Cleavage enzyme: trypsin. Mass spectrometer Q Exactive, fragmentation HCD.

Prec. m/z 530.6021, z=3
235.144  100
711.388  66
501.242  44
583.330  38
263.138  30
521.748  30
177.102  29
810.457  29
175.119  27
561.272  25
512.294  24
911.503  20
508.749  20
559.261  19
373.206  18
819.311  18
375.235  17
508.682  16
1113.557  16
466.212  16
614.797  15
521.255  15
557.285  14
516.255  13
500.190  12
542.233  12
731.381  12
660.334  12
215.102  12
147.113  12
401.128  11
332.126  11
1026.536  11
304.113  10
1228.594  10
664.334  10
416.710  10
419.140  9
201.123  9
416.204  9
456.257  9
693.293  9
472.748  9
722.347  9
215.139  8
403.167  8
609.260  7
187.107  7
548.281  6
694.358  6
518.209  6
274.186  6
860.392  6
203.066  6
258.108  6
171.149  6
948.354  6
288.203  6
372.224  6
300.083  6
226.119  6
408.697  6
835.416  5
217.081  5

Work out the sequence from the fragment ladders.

The precursor appears at m/z 530.6021 with charge 3+; its neutral mass is 1588.784 Da.

y series, C-terminal residue first, counted from water plus a proton (19.018):
y1 175.119: +156.101 = R
y2 274.186: +99.067 = V
y3 375.235: +101.049 = T
y4 512.294: +137.059 = H
y5 583.330: +71.036 = A
y6 711.388: +128.058 = Q
y7 810.457: +99.069 = V
y8 911.503: +101.046 = T
y9 1026.536: +115.033 = D
y10 1113.557: +87.021 = S
y11 1228.594: +115.037 = D
Subtract the last y ion from the whole peptide (MH+): 361.20 = unidentified residues

These steps get as far as {361.20}DSDTVQAHTVR, leaving the gaps open.

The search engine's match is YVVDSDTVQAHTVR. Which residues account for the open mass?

YVV weighs 361.200, for the gap of 361.20.
Total: 1588.785 Da calculated, 1588.784 Da from the precursor.

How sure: confident, 99%
Ion assignments:
235.144  a2
711.388  y6
583.330  y5
263.138  b2
810.457  y7
175.119  y1
512.294  y4
911.503  y8
375.235  y3
1113.557  y10
614.797  y11²⁺
557.285  y10²⁺
215.102  int. VD
1026.536  y9
304.113  int. SDT
1228.594  y11
664.334  y12²⁺
419.140  int. DSDT
201.123  int. TV
456.257  y8²⁺
187.107  int. VD-CO
548.281  y10-H2O²⁺
694.358  y6-NH3
274.186  y2
203.066  int. DS
217.081  int. DT